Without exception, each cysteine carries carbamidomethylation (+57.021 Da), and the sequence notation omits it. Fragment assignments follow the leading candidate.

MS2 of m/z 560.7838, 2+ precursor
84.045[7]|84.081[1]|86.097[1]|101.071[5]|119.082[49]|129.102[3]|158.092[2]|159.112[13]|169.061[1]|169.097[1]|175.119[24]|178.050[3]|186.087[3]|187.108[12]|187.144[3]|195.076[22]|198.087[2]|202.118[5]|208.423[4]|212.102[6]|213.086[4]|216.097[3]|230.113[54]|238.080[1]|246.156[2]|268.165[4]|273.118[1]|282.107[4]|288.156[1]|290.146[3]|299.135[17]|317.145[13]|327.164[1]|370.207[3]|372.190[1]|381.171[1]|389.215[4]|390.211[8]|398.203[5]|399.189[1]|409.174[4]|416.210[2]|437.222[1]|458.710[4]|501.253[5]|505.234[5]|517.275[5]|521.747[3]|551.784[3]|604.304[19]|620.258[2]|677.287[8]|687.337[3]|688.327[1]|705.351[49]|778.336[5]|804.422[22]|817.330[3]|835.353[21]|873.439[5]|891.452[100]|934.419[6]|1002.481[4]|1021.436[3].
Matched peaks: 84.045 -> immonium Q-NH3 | 101.071 -> immonium Q | 158.092 -> y1-NH3 | 175.119 -> y1 | 198.087 -> internal-QS-H2O | 202.118 -> a2 | 212.102 -> b2-H2O | 213.086 -> b2-NH3 | 216.097 -> internal-QS | 230.113 -> b2 | 273.118 -> y2-NH3 | 288.156 -> internal-SVT | 290.146 -> y2 | 299.135 -> b3-H2O | 317.145 -> b3 | 372.190 -> y3-NH3 | 389.215 -> y3 | 398.203 -> b4-H2O | 399.189 -> b4-NH3 | 416.210 -> b4 | 437.222 -> y8-H2O 2+ | 501.253 -> y9-H2O 2+ | 517.275 -> y4 | 687.337 -> y6-H2O | 688.327 -> y6-NH3 | 705.351 -> y6 | 804.422 -> y7 | 873.439 -> y8-H2O | 891.452 -> y8 | 1002.481 -> y9-NH3
Best match: TQSVTSQVDR (99%)
Modifications: none
Formula: C44H77N15O19
Precursor error: +0.9 ppm
Matched intensity: 61%
Cleavages seen: 7 of 9
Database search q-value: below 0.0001
Protein: Myo-inositol-1-phosphate synthase (RAM_47610, A0A9R0P9B6)
Order not fixed by the main ion series: T1-Q2, T5-S6
Probable co-eluting peptide: VSVGTGDDGTGR, 2+, precursor 560.76. Ions: 187.108 -> b2 | 390.211 -> y4 | 505.234 -> y5 | 677.287 -> y7 | 778.336 -> y8 | 835.353 -> y9 | 934.419 -> y10

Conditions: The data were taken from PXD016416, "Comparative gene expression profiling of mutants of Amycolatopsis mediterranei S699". Sample origin: Amycolatopsis mediterranei S699. Recorded for this sample: material: cells. Proteolysis: trypsin. Measurements were performed with Q Exactive as the instrument.